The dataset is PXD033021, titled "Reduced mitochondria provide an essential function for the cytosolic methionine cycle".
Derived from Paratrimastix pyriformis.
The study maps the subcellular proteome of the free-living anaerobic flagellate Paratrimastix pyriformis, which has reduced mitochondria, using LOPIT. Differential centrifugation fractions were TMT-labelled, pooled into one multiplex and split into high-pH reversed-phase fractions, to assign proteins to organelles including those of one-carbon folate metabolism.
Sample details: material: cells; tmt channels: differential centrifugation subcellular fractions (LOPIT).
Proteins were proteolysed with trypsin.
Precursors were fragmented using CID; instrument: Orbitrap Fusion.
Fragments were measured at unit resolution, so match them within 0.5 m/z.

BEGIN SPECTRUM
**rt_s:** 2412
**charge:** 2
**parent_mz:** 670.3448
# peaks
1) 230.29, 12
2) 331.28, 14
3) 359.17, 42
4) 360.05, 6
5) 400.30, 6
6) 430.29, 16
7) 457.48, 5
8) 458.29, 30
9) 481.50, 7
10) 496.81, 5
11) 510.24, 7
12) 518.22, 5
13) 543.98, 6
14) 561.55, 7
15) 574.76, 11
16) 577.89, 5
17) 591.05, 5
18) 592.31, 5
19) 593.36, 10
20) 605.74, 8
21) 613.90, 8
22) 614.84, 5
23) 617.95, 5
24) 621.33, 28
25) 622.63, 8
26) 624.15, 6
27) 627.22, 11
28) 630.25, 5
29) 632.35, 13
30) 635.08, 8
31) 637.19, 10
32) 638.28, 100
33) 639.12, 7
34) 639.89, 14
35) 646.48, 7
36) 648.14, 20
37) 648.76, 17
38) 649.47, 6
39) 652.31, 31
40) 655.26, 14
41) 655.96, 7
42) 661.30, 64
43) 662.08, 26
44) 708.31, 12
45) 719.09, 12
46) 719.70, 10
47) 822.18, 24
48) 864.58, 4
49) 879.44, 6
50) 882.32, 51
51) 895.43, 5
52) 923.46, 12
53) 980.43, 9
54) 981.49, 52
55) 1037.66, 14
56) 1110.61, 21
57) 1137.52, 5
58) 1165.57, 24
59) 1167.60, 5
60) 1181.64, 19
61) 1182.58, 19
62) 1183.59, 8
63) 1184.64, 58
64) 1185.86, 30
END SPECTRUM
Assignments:
y5	518.22
y6 +N	632.35
y8 +YS	882.32
y9 +V	981.49
b1 +[+229.1629]-E	359.17
b2 +V	458.29
b3 +Y	621.33
b4 +S	708.31
b6 +NT	923.46
b7 +G	980.43
b8 +G	1037.66
b9 +Q	1165.57
y4-NH3	400.30
a1	331.28
a2	430.29
a3	593.36
a6	895.43
a9	1137.52
p-H2O^2+	661.30
b1 M+1	360.05
ID: [+229.1629]-EVYSNTGGQR [99%]
Molecular formula: C53[13C]4H91N16[15N]O20
Mass error: +1.5 ppm
Share of listed intensity explained: 41%
Precursor neutral mass: 1338.675 Da
Peptide ends: one end was not made by the enzyme